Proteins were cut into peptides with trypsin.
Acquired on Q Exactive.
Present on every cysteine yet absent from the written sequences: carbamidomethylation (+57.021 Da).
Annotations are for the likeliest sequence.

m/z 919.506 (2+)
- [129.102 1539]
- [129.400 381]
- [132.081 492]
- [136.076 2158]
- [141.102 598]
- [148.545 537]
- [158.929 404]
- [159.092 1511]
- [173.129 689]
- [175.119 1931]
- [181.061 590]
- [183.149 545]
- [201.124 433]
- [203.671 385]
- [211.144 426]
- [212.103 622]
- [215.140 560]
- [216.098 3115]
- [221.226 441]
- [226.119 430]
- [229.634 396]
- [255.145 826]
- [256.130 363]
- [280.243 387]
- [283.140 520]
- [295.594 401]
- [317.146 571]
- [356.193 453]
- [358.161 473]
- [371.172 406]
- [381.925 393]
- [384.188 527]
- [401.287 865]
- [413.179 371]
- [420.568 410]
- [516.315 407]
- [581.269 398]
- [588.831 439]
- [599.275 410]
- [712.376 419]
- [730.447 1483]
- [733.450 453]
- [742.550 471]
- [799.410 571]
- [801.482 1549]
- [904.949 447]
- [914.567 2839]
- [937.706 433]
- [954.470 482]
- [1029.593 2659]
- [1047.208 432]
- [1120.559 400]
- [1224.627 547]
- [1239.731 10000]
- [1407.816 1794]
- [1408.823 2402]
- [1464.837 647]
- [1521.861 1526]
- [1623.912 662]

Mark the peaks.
[(175.119, "y1"), (401.287, "y3"), (516.315, "y4"), (730.447, "y6"), (801.482, "y7"), (914.567, "y8"), (1029.593, "y9"), (1239.731, "y11"), (1407.816, "y13"), (1464.837, "y14"), (1521.861, "y15"), (216.098, "b2"), (317.146, "b3"), (599.275, "b7"), (413.179, "b5-H2O"), (581.269, "b7-H2O"), (183.149, "internal PI-CO"), (211.144, "internal PI"), (212.103, "internal GGP"), (215.140, "internal TI"), (226.119, "internal GPA"), (283.140, "internal GGPA"), (1408.823, "y13 M+1")]

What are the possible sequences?
SQTGGPAPIDLATIDILR
Est. probability: 99%
Alternative assignments: none found